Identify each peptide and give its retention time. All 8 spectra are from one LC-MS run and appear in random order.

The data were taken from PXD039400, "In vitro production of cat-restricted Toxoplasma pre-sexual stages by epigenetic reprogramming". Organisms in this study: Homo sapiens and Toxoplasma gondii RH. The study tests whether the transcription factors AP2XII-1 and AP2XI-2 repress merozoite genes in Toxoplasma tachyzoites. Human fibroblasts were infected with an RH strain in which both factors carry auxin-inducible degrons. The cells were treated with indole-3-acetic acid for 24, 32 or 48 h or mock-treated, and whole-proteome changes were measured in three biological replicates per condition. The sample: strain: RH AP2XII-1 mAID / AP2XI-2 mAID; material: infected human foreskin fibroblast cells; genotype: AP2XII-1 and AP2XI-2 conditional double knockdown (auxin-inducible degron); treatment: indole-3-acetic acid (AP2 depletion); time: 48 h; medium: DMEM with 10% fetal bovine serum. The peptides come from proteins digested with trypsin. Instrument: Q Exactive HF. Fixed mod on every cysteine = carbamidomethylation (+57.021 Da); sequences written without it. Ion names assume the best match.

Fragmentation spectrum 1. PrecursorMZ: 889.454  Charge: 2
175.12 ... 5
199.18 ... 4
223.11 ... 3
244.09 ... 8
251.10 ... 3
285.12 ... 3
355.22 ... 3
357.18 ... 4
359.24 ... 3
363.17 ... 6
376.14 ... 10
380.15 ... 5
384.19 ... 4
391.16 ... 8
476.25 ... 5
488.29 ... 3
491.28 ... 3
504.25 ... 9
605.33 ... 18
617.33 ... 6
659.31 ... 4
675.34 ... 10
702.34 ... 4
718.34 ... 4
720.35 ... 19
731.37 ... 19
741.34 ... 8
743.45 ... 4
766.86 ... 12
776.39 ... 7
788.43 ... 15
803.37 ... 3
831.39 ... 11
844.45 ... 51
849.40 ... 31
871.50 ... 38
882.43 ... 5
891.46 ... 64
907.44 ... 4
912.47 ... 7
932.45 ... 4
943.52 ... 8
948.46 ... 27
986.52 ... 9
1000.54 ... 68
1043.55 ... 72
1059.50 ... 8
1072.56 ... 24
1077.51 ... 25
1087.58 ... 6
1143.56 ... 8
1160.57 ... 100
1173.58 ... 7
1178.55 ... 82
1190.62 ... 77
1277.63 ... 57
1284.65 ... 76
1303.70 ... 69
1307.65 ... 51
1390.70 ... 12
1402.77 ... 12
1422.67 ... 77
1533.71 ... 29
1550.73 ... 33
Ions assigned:
| m/z | ion |
|---|---|
| 175.12 | y1 |
| 244.09 | DGA internal |
| 743.45 | y7 |
| 871.50 | y9 |
| 1043.55 | y11 |
| 1173.58 | y12-NH3 |
| 1190.62 | y12 |
| 1303.70 | y13 |
| 1402.77 | y14 |
Best match: NTCVLFGDGAGAVVLER - 95%
Probably co-isolated: IIQDFCGVLNEEAIR, 2+, precursor 888.95. Ions: y3 359.24, y4 488.29, b5 617.33, y6 731.37, y7 844.45, y8 943.52, y9 1000.54, b10 1160.57, y11 1307.65, y12 1422.67, y13 1550.73
Elution time: 166.2 minutes

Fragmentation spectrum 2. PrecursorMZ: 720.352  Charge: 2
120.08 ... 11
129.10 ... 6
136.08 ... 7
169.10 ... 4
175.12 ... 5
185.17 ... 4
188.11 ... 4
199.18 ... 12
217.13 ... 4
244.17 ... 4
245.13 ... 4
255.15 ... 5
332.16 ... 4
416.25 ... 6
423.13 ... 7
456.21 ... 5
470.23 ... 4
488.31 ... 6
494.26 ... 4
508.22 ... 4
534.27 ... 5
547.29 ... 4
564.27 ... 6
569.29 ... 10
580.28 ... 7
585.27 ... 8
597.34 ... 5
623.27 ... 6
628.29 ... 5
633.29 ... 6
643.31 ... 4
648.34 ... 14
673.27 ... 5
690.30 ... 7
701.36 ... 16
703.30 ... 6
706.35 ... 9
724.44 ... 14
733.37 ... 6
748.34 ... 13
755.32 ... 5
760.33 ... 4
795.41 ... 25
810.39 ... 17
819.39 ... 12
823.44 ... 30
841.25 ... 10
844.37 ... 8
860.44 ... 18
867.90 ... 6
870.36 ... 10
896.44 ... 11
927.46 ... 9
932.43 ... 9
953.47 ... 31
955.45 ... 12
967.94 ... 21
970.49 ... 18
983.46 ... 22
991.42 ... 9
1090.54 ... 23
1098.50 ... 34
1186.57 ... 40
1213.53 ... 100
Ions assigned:
| m/z | ion |
|---|---|
| 120.08 | imm(F) |
| 129.10 | y1-H2O |
| 199.18 | a2 |
| 488.31 | y4 |
| 648.34 | y5 |
| 795.41 | y6 |
| 983.46 | y8 |
| 1098.50 | y9 |
| 1213.53 | y10 |
Best match: ILDDGMFCDIIK - 99%
Elution time: 202.7 minutes

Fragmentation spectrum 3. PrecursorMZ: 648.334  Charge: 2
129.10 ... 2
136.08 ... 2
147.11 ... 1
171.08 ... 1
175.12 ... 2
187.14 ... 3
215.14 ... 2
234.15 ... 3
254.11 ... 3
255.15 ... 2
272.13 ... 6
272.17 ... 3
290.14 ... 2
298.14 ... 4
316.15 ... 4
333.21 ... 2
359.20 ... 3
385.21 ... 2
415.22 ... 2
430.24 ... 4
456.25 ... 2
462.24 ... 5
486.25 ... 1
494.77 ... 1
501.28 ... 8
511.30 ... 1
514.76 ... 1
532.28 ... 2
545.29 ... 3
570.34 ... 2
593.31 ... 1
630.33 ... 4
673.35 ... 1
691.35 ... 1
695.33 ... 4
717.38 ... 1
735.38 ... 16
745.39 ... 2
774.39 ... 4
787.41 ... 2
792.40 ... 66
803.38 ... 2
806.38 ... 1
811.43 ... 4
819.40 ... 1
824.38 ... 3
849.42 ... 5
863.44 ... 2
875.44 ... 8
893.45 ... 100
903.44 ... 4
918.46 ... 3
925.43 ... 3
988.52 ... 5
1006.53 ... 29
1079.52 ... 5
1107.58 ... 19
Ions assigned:
| m/z | ion |
|---|---|
| 171.08 | b2-H2O |
| 175.12 | y1 |
| 187.14 | TL-CO internal |
| 215.14 | TL internal |
| 255.15 | y2-NH3 |
| 272.13 | b3-H2O |
| 272.17 | y2 |
| 290.14 | b3 |
| 359.20 | y3 |
| 385.21 | b4-H2O |
| 430.24 | y4 |
| 486.25 | b5-H2O |
| 494.77 | y10-H2O++ |
| 501.28 | y5 |
| 545.29 | y11-H2O++ |
| 630.33 | y6-H2O |
| 717.38 | y7-H2O |
| 735.38 | y7 |
| 774.39 | y8-H2O |
| 792.40 | y8 |
| 875.44 | y9-H2O |
| 893.45 | y9 |
| 988.52 | y10-H2O |
| 1006.53 | y10 |
| 1107.58 | y11 |
Best match: TSTLTGSFAASPR - 99%
Elution time: 60.3 minutes

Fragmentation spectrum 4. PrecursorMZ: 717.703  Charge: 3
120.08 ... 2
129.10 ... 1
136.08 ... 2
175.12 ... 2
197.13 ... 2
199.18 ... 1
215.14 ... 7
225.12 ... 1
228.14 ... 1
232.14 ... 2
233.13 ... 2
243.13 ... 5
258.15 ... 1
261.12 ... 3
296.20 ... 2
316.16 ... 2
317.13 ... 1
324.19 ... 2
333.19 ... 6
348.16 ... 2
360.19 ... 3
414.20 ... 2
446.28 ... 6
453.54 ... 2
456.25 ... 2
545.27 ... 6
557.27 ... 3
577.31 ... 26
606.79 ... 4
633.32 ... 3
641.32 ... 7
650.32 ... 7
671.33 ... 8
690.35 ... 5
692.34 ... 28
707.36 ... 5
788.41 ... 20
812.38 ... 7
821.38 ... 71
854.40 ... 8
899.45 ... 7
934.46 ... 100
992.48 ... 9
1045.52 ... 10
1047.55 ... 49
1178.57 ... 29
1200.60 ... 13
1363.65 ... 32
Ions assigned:
| m/z | ion |
|---|---|
| 136.08 | imm(Y) |
| 175.12 | y1 |
| 215.14 | a2 |
| 225.12 | b2-H2O |
| 232.14 | y2 |
| 233.13 | PY-CO internal |
| 243.13 | b2 |
| 261.12 | PY internal |
| 316.16 | y3-NH3 |
| 324.19 | b3-H2O |
| 333.19 | y3 |
| 348.16 | SPY internal |
| 360.19 | PYV internal |
| 446.28 | y4 |
| 545.27 | PYVGQ internal |
| 577.31 | y5 |
| 671.33 | b6-H2O |
| 692.34 | y6 |
| 788.41 | b7 |
| 821.38 | y7 |
| 934.46 | y8 |
| 1047.55 | y9 |
| 1200.60 | b11-NH3 |
Best match: ELVSPYVGQMLLEDMLTGR - 99%
Elution time: 363.5 minutes

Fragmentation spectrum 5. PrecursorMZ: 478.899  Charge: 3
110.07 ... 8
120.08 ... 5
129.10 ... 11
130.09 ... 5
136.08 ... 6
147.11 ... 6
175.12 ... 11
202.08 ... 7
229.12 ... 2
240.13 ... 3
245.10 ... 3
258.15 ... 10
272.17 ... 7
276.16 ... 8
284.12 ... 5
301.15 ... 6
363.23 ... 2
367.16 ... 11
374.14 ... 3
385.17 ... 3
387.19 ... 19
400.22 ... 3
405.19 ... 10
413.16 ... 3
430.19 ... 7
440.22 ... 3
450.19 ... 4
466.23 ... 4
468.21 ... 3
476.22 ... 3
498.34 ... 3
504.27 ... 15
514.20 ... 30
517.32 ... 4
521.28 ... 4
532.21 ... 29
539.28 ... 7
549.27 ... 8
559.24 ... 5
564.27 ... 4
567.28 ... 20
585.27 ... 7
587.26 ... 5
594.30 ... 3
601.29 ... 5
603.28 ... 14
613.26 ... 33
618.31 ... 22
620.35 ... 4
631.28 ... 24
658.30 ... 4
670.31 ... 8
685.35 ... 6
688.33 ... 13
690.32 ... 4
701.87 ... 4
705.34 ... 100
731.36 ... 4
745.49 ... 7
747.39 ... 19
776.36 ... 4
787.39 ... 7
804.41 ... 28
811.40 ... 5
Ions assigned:
| m/z | ion |
|---|---|
| 129.10 | y1-H2O |
| 130.09 | y1-NH3 |
| 147.11 | y1 |
| 202.08 | SN internal |
| 229.12 | VE internal |
| 245.10 | b2 |
| 258.15 | y2-H2O |
| 276.16 | y2 |
| 284.12 | PEG internal |
| 367.16 | b4-CH4SO |
| 374.14 | b3 |
| 385.17 | PEGT internal |
| 387.19 | y3-H2O |
| 413.16 | b4-H2O |
| 468.21 | b5-CH4SO |
| 504.27 | y4 |
| 514.20 | b5-H2O |
| 532.21 | b5 |
| 567.28 | b6-CH4SO |
| 601.29 | y5-NH3 |
| 603.28 | a6 |
| 613.26 | b6-H2O |
| 618.31 | y5 |
| 631.28 | b6 |
| 688.33 | y6-NH3 |
| 705.34 | y6 |
| 787.39 | y7-NH3 |
| 804.41 | y7 |
Best match: M(+15.99)PEGTVVSNVEEK - 99%
Elution time: 51.0 minutes

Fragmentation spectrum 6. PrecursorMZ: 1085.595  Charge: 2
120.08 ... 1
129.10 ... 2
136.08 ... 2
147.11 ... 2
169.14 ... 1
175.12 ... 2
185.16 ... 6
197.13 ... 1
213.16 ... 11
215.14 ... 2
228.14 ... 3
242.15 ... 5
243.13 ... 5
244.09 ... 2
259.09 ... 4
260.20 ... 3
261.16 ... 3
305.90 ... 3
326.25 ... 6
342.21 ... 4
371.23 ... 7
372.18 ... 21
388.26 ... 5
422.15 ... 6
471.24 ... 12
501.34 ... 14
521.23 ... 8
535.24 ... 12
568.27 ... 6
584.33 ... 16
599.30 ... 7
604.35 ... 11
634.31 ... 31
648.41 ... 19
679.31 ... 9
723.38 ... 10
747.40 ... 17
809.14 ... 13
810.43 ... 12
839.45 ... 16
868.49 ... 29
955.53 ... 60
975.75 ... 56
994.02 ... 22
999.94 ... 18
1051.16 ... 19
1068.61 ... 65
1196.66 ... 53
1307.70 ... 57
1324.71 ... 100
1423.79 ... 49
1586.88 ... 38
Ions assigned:
| m/z | ion |
|---|---|
| 120.08 | imm(F) |
| 129.10 | y1-H2O |
| 136.08 | imm(Y) |
| 147.11 | y1 |
| 185.16 | a2 |
| 213.16 | b2 |
| 215.14 | IE-CO internal |
| 228.14 | VQ internal |
| 242.15 | QL internal |
| 243.13 | IE internal |
| 259.09 | EE internal |
| 260.20 | y2 |
| 261.16 | FL internal |
| 326.25 | b3 |
| 342.21 | VIE internal |
| 371.23 | y3-NH3 |
| 372.18 | IEE internal |
| 388.26 | y3 |
| 422.15 | EEY internal |
| 471.24 | VIEE internal |
| 501.34 | y4 |
| 521.23 | EEYV internal |
| 535.24 | IEEY internal |
| 584.33 | b5 |
| 648.41 | y5 |
| 747.40 | b6 |
| 868.49 | y7 |
| 955.53 | y8 |
| 1068.61 | y9 |
| 1196.66 | y10 |
| 1307.70 | y11-NH3 |
| 1324.71 | y11 |
| 1423.79 | y12 |
| 1586.88 | y13 |
Best match: IVIEEYVQQLSGYFLQLK - 99%
Elution time: 372.9 minutes

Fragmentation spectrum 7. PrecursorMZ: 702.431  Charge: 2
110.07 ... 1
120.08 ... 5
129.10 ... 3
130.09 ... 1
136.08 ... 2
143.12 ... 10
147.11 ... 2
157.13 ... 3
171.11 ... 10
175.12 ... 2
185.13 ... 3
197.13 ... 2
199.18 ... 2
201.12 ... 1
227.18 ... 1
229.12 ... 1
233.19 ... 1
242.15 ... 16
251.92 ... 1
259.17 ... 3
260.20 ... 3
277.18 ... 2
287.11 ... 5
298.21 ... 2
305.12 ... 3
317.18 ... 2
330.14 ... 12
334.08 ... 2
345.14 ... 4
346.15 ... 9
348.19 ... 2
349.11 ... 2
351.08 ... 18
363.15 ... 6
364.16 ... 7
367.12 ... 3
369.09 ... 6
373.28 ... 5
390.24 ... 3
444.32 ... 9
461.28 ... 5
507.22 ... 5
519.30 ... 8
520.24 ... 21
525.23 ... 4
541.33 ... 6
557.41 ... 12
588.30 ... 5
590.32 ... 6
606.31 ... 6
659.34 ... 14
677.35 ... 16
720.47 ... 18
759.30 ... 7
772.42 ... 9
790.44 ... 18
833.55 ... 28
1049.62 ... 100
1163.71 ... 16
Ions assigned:
| m/z | ion |
|---|---|
| 129.10 | y1-H2O |
| 130.09 | y1-NH3 |
| 136.08 | imm(Y) |
| 143.12 | a2 |
| 147.11 | y1 |
| 157.13 | IA-CO internal |
| 171.11 | b2 |
| 185.13 | IA internal |
| 199.18 | LL-CO internal |
| 201.12 | LS internal |
| 227.18 | LL internal |
| 242.15 | b3 |
| 260.20 | y2 |
| 298.21 | IAL internal |
| 348.19 | YLA internal |
| 373.28 | y3 |
| 390.24 | LYL internal |
| 444.32 | y4 |
| 461.28 | LYLA internal |
| 557.41 | y5 |
| 720.47 | y6 |
| 833.55 | y7 |
| 1049.62 | y9 |
Best match: GIALSELYLALLK - 99%
Elution time: 327.8 minutes

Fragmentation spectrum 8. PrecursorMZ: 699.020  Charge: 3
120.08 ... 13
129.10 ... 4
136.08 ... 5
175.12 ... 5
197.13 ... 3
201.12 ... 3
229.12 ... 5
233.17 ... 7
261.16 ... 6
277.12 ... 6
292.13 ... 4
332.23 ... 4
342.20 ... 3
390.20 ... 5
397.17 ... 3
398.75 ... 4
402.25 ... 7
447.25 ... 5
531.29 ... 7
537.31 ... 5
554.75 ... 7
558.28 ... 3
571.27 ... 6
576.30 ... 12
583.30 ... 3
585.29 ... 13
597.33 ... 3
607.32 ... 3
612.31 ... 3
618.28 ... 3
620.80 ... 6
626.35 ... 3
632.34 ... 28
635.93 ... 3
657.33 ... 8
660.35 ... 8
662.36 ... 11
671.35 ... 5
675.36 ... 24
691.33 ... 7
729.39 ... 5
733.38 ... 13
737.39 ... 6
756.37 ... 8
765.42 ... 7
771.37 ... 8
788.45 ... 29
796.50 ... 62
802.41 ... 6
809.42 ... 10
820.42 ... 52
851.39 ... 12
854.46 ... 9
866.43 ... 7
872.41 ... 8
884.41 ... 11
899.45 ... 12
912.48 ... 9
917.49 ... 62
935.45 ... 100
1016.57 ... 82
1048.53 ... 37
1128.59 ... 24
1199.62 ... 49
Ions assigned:
| m/z | ion |
|---|---|
| 120.08 | imm(F) |
| 175.12 | y1 |
| 233.17 | a2 |
| 261.16 | b2 |
| 342.20 | LLD internal |
| 390.20 | b3 |
| 402.25 | y4 |
| 531.29 | y5 |
| 632.34 | y6 |
| 657.33 | b6-H2O |
| 733.38 | y7 |
| 802.41 | y8-H2O |
| 820.42 | y8 |
| 935.45 | y9 |
| 1048.53 | y10 |
Best match: LFEIGDVCLLDSTTEVGAR - 99%
Elution time: 244.3 minutes